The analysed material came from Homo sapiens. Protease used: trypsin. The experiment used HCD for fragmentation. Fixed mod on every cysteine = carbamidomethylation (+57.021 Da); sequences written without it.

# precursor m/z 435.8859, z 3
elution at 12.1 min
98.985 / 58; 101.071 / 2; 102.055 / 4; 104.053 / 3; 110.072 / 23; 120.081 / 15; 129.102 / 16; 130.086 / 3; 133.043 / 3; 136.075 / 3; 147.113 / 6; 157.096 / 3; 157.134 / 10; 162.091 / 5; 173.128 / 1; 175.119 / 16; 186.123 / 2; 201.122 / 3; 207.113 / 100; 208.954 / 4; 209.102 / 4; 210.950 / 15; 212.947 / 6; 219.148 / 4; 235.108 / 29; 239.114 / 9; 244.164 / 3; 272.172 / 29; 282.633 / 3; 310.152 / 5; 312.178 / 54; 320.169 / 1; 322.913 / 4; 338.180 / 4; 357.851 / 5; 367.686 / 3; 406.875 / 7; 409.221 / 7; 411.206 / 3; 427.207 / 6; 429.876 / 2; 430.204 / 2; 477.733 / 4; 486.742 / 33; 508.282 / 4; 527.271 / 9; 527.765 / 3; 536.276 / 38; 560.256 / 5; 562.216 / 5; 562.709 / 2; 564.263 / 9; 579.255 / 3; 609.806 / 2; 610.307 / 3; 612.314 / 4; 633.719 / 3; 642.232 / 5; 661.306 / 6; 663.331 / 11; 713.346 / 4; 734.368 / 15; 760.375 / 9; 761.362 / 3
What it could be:
* SFVTHAVHDHR (0.99)
Modifications: none; Calculated monoisotopic mass: 1304.6374 Da; Mass error: -1.2 ppm; Intensity explained: 63%; Bonds covered: 9 of 10
Interpreted peaks:
a2 207.113
y2 312.178
y9 2+ 536.276
y8 2+ 486.742
b2 235.108
H immonium 110.072
y1 175.119
y6 734.368
F immonium 120.081
y5 663.331
y4 564.263
internal TH 239.114
y9-H2O 2+ 527.271
internal VTHA 409.221
y10 3+ 406.875
y3 427.207
internal THA 310.152
y9 3+ 357.851
internal VTH 338.180
internal HA 209.102
y8-H2O 2+ 477.733
y9-NH3 2+ 527.765
y4 2+ 282.633
y6 2+ 367.686
y10 2+ 13C 610.307
internal VT 201.122
y10 2+ 609.806
internal VTH-H2O 320.169
internal VT-CO 173.128